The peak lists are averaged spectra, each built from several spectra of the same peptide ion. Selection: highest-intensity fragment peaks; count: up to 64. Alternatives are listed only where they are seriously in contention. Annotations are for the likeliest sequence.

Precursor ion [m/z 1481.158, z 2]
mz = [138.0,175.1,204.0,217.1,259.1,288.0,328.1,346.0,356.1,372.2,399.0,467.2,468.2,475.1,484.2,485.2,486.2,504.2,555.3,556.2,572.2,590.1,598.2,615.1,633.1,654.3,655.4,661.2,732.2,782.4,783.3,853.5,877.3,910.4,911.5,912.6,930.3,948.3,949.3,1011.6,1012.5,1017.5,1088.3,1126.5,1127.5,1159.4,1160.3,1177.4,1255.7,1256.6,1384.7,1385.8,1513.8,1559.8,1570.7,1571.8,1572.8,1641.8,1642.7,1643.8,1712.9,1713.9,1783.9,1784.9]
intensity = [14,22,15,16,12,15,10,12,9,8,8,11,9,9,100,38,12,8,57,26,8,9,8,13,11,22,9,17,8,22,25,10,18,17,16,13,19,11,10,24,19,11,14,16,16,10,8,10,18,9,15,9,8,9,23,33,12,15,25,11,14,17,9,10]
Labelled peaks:
| m/z | ion |
|---|---|
| 175.1 | y1 |
| 484.2 | y4 |
| 555.3 | y5 |
| 654.3 | y6 |
| 783.3 | y7 |
| 1012.5 | y10 |
| 1127.5 | y11 |
| 1571.8 | y15 |
| 1642.7 | y16 |
| 1713.9 | y17 |
| 217.1 | b2 |
| 288.0 | b3 |
| 504.2 | b5 |
| 633.1 | b6 |
| 877.3 | b8 |
| 948.3 | b9 |
| 1177.4 | b12 |
| 467.2 | y4-17 |
| 615.1 | b6-18 |
| 930.3 | b9-18 |
| 1088.3 | b11-18 |
| 1159.4 | b12-18 |
| 485.2 | y4 isotope |
| 556.2 | y5 isotope |
| 655.4 | y6 isotope |
| 1160.3 | b12-18 isotope |
| 1572.8 | y15 isotope |
| 1643.8 | y16 isotope |
Ranked matches:
1) SEASEEEDASAAAAAGEEEDTGAQ[Deamidated]VAPIVR	99%
Modified residues: deamidation on Q24 | Molecular formula: C119H189N33O55 | Calculated monoisotopic mass: 2960.3007 Da | Intensity explained: 57% | Backbone bonds with an ion: 17 of 29 | Order not fixed by the main ion series: S1-E2, S4-E5, E7-D8, S10-A12, G16-E19, T21-A23, P27-V29

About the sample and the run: The analysed material came from Zea mays. How were the ions fragmented? By HCD. The fragment scans are low resolution (about ±0.5 m/z).